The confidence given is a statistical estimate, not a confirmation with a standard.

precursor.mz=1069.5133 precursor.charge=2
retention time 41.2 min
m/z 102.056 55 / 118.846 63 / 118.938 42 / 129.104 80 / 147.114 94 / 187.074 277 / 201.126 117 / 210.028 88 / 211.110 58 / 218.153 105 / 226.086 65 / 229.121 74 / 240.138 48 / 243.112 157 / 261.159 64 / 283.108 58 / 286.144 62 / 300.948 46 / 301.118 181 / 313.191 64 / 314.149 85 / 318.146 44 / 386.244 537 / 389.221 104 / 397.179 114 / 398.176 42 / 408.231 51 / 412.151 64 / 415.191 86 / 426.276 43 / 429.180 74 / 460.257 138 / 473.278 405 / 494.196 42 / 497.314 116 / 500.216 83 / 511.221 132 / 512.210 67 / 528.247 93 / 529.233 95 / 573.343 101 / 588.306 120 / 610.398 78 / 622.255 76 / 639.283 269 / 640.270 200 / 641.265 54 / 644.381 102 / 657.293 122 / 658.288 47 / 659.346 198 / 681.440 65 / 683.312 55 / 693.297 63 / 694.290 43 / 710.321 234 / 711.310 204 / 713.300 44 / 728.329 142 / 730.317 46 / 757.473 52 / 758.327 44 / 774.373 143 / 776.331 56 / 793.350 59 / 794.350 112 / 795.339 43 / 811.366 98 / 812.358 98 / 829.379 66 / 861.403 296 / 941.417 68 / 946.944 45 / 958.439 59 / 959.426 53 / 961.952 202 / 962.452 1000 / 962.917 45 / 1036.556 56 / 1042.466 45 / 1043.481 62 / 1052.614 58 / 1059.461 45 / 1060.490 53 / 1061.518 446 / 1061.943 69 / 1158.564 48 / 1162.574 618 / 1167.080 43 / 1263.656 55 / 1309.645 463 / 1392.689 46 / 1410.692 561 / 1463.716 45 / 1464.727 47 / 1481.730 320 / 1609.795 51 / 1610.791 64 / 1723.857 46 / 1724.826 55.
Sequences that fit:
  EVGENQATFTVTSDADSPAAK: very strong
Mods: none; Calculated mass: 2136.9811 Da; Intensity explained: 73%; Bonds covered: 18 of 20; Protein: Peptide ABC transporter substrate-binding protein (KIJ07_01280, A0ABS7V131); Position in protein: 379-399; Observed mass: 2137.012 Da
Fragment ions: 147.114 (y1) | 218.153 (y2) | 386.244 (y4) | 473.278 (y5) | 588.306 (y6) | 659.346 (y7) | 774.373 (y8) | 861.403 (y9) | 962.452 (y10) | 1061.518 (y11) | 1162.574 (y12) | 1309.645 (y13) | 1410.692 (y14) | 1481.730 (y15) | 1609.795 (y16) | 229.121 (b2) | 286.144 (b3) | 415.191 (b4) | 529.233 (b5) | 657.293 (b6) | 728.329 (b7) | 829.379 (b8) | 129.104 (y1-H2O) | 1392.689 (y14-H2O) | 1463.716 (y15-H2O) | 946.944 (y19-NH3++) | 211.110 (b2-H2O) | 397.179 (b4-H2O) | 511.221 (b5-H2O) | 512.210 (b5-NH3) | 639.283 (b6-H2O) | 640.270 (b6-NH3) | 710.321 (b7-H2O) | 711.310 (b7-NH3) | 811.366 (b8-H2O) | 812.358 (b8-NH3) | 958.439 (b9-H2O) | 959.426 (b9-NH3) | 1158.564 (b11-H2O) | 102.056 (a1) | 201.126 (a2) | 187.074 (GE internal) | 240.138 (PAA internal) | 243.112 (NQ internal) | 283.108 (GEN-H2O internal) | 301.118 (GEN internal) | 314.149 (NQA internal) | 429.180 (GENQ internal) | 1464.727 (y15-H2O isotope) | 1610.791 (y16 isotope)

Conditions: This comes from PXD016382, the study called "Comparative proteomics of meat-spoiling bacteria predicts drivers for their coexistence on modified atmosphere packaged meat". enzyme=trypsin. For these measurements the instrument was Q Exactive HF-X and fragmentation was done by HCD.